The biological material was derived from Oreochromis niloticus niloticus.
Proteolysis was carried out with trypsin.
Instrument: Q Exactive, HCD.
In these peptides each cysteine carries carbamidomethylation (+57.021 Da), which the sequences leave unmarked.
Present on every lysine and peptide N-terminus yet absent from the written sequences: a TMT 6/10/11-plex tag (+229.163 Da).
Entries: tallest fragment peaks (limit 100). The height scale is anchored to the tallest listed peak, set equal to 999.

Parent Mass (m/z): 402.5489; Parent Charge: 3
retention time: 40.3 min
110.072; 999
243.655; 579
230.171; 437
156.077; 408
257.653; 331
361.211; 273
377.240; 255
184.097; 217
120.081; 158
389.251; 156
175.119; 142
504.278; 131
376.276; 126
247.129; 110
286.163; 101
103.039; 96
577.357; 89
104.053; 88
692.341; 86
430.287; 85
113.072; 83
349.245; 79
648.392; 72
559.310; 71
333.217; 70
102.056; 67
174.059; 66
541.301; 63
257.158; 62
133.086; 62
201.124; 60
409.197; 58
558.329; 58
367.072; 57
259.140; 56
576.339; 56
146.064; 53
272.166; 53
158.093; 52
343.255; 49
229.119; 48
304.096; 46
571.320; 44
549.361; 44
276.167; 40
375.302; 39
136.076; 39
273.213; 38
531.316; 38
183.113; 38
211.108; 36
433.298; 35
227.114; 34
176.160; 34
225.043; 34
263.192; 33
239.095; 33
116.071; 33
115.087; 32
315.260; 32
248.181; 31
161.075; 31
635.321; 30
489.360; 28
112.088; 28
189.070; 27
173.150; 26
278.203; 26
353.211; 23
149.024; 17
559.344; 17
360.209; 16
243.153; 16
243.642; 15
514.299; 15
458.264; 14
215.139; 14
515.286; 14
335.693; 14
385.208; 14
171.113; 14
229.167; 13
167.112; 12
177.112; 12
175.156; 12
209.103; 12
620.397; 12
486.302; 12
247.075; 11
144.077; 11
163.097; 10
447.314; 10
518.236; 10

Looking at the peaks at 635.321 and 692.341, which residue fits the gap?
Between the peaks lies a gap of 57.020, matching glycine (G), for which the residue mass is 57.021.

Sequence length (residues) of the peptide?
Residues: 8.

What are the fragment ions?
104.05 -> imm. M, 110.07 -> imm. H, 112.09 -> imm. R-17, 120.08 -> imm. F, 158.09 -> y1-17, 175.12 -> y1, 230.17 -> tag ion, 257.65 -> b2(2+), 259.14 -> y2-17, 276.17 -> y2, 286.16 -> b3(2+), 304.10 -> internal GMD, 349.25 -> a1, 377.24 -> b1, 389.25 -> y3, 409.20 -> b5(2+), 486.30 -> a2, 504.28 -> y4, 514.30 -> b2, 571.32 -> b3, 635.32 -> y5, 692.34 -> y6

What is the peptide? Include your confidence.
FHGMDLTR
Probability: 0.99

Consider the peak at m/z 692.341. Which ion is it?
Peak m/z 692.341 -> y6: the last 6 residues (GMDLTR), charge 1+.

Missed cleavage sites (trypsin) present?
Missed cleavages: none.

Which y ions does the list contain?
y1, y2, y3, y4, y5 and y6.